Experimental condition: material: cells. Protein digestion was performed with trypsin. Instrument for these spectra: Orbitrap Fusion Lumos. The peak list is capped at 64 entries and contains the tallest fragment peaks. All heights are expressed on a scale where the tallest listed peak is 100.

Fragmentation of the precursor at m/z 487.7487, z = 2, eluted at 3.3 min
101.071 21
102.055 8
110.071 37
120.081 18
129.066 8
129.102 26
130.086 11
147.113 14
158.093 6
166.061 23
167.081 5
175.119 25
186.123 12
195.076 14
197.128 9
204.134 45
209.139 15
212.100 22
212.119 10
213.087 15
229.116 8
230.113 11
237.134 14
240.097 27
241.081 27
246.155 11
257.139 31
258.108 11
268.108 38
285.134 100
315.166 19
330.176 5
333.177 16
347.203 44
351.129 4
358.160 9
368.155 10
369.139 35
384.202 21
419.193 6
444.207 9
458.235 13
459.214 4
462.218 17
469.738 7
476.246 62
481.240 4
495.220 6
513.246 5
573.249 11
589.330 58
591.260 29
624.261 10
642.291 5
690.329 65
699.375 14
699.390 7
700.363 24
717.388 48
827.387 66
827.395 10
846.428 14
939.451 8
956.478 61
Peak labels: 476.246 y4, 589.330 y5, 717.388 y6, 347.203 y3, 369.139 b3-NH3, 240.097 b2-H2O, 241.081 b2-NH3, 175.119 y1, 700.363 y6-NH3, 101.071 a1, 846.428 y7, 699.375 y6-H2O, 458.235 y4-H2O, 258.108 b2, 230.113 a2, 246.155 y2, 368.155 b3-H2O, 102.055 immonium E, 158.093 y1-NH3, 330.176 y3-NH3, 481.240 b4-H2O
Top hit: QEQLETAR, probability 99%
Modified residues: none; Precursor mass error: -0.0 ppm; Share of listed intensity explained: 35%; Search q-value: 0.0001; Stretches of unproven order: none